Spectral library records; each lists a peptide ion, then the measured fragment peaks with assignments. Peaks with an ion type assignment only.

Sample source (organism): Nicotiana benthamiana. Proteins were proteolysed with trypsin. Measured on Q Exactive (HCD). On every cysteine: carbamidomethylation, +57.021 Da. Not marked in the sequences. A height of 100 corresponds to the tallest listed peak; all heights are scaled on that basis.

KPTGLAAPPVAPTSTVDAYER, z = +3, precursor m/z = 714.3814
- 1003.5916 : 100 b11
- 1138.5365 : 94 y10
- 639.3813 : 84 b7
- 940.4349 : 69 y8
- 569.7712 : 55 y10++
- 368.7197 : 43 b8++
- 1041.4823 : 41 y9
- 653.2891 : 39 y5
- 932.5552 : 37 b10
- 417.2468 : 35 b9++
- 752.3590 : 33 y6
- 1209.5692 : 29 y11
- 853.4061 : 28 y7
- 171.1124 : 28 internal-GL
- 538.2569 : 25 y4
- 175.1189 : 23 y1
- 199.1068 : 22 internal-PT
- 185.1277 : 22 internal-LA
- 169.0968 : 21 internal-AP
- 466.7827 : 17 b10++
- 1120.5350 : 14 y10-H2O
- 736.4350 : 14 b8
- 365.2186 : 13 internal-APPV
- 1121.5181 : 11 y10-NH3
- 751.8807 : 10 y14++
- 226.1541 : 9 b2
- 157.1329 : 9 internal-LA-CO
- 201.1225 : 8 internal-TV
- 1405.6924 : 8 y13
Est. probability: 0.99